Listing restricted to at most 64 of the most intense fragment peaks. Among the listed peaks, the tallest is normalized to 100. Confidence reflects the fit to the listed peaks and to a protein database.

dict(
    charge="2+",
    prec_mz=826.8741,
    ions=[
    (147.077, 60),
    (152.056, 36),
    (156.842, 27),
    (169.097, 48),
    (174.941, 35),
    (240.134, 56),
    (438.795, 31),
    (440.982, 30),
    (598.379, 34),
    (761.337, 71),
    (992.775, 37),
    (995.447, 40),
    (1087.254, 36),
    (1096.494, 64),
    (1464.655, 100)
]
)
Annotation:
761.337  y8
995.447  y10
1096.494  y11
1464.655  y15
240.134  int. PAA
Candidates:
1. STPAAETSFGAQDDGAK (0.90)
Elemental formula: C68H105N19O29 | Calculated mass: 1651.7326 Da | Matched intensity: 47% | Protein: Spectrin beta chain (unc-70, E0AHA7) | Position in protein: 2168-2184 | Species: Caenorhabditis elegans | Measured neutral mass: 1651.734 Da | Residues whose order the peaks leave open: S1-T2, P3-E6, S8-F9, G10-K17

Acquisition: Sample origin: Caenorhabditis elegans. Conditions of this sample: material: whole worm lysate, RNA bait pulldown; time: gravid adult; medium: NGM plates with E. coli HB101. Digestion of the proteins employed trypsin. Spectrometer: Q Exactive. Where isotope peaks gave a fragment's charge, it was converted to its singly charged m/z.